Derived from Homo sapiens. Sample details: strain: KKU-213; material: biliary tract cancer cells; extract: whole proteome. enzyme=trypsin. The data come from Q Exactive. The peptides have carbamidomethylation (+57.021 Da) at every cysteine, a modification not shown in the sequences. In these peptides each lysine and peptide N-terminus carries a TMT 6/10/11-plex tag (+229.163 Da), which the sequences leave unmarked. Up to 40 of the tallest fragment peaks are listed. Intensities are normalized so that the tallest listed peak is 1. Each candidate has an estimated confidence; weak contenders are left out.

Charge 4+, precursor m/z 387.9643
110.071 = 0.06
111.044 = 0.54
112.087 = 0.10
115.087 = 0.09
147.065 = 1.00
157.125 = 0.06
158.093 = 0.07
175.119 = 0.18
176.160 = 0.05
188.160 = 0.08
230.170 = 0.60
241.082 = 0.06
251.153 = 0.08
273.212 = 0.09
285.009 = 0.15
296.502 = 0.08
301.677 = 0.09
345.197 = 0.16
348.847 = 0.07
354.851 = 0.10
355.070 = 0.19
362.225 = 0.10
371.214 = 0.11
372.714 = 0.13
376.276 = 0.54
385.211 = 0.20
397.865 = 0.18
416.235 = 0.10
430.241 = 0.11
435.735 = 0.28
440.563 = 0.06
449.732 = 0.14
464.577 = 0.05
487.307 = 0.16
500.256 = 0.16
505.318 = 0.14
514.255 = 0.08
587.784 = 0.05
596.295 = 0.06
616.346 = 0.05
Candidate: DREREEEK (confidence 98%)
PTMs: only the fixed ones
Molecular formula: C58[13C]8H111N17[15N]2O23
Calculated mass: 1547.8309 Da
Error: -1.8 ppm
Bonds covered: 4 of 7
Protein match: Protein Red (IK, Q13123)
Protein's organism: Homo sapiens
Residues the ladder does not order: E3-E6
Peak assignments:
112.087 immonium R-17
230.170 tag ion
251.153 b2^2
345.197 b1
348.847 b6^3
376.276 y1
385.211 b4-17^2
449.732 b5-17^2
487.307 y2-18
505.318 y2
514.255 b6-17^2
616.346 y3-18